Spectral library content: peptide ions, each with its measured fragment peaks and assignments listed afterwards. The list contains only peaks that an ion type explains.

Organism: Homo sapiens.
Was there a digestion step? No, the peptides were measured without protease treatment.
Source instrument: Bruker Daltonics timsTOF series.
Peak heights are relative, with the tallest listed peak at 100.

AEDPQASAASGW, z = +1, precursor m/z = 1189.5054
[
	297.152 15 [internal-PQA]
	526.260 12 [internal-PQASAA]
	541.213 22 [b5]
	578.251 31 [y6]
	612.253 73 [b6]
	649.288 17 [y7]
	681.274 23 [b7-H2O]
	699.290 55 [b7]
	752.307 31 [b8-H2O]
	770.328 86 [b8]
	813.369 15 [a9]
	823.349 28 [b9-H2O]
	841.361 100 [b9]
	874.393 55 [y9]
	910.376 26 [b10-H2O]
	928.397 90 [b10]
	967.400 19 [b11-H2O]
	971.428 16 [y10-H2O]
	985.420 44 [b11]
	989.421 46 [y10]
	1171.492 25 [precursor-H2O]
]
Chance of being right: 0.99

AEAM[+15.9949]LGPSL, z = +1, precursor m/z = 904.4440
[
	316.179 42 [y3]
	373.203 44 [y4]
	419.154 42 [b4]
	461.199 20 [internal-EAM[+15.9949]L]
	468.241 42 [b5-CH4SO]
	486.281 74 [y5]
	504.240 55 [a5]
	525.262 57 [b6-CH4SO]
	532.241 51 [b5]
	571.262 27 [b6-H2O]
	589.258 100 [b6]
	633.322 34 [y6]
	640.367 23 [y7-CH4SO]
	709.349 26 [b8-CH4SO]
	773.331 30 [b8]
	840.440 62 [precursor-CH4SO]
	886.435 72 [precursor-H2O]
]
Chance of being right: 0.99

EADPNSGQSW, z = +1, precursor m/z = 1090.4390
[
	509.192 7 [b5-H2O]
	564.232 8 [y5]
	571.247 9 [internal-PNSGQS]
	614.231 58 [b6]
	758.317 14 [y7-NH3]
	775.335 100 [y7]
	781.316 19 [b8-H2O]
	799.313 73 [b8]
	868.343 73 [b9-H2O]
	872.354 12 [y8-H2O]
	886.347 51 [b9]
	890.361 45 [y8]
	1073.418 37 [precursor-NH3]
]
Chance of being right: 0.99

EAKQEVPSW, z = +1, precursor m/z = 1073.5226
[
	386.204 2 [internal-KQE]
	389.172 3 [y3]
	439.224 2 [b4-H2O]
	457.236 3 [b4]
	485.265 11 [internal-KQEV]
	488.250 2 [y4]
	586.276 16 [b5]
	617.283 2 [y5]
	657.353 9 [a6]
	667.333 23 [b6-H2O]
	668.316 4 [b6-NH3]
	685.345 100 [b6]
	727.328 5 [y6-H2O]
	764.375 3 [b7-H2O]
	782.402 11 [b7]
	851.443 2 [b8-H2O]
	869.449 2 [b8]
	873.428 3 [y7]
	1055.511 12 [precursor-H2O]
]
Chance of being right: 0.98

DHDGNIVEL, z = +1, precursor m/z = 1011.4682
[
	368.116 8 [b3]
	425.139 6 [b4]
	511.186 5 [a5]
	522.157 6 [b5-NH3]
	539.178 57 [b5]
	624.264 37 [a6]
	634.252 5 [b6-H2O]
	635.241 15 [b6-NH3]
	652.263 100 [b6]
	723.334 5 [a7]
	734.297 16 [b7-NH3]
	751.331 87 [b7]
	852.380 6 [a8]
	863.334 16 [b8-NH3]
	880.367 47 [b8]
	896.440 6 [y8]
	993.457 12 [precursor-H2O]
	994.448 28 [precursor-NH3]
]
Chance of being right: 0.99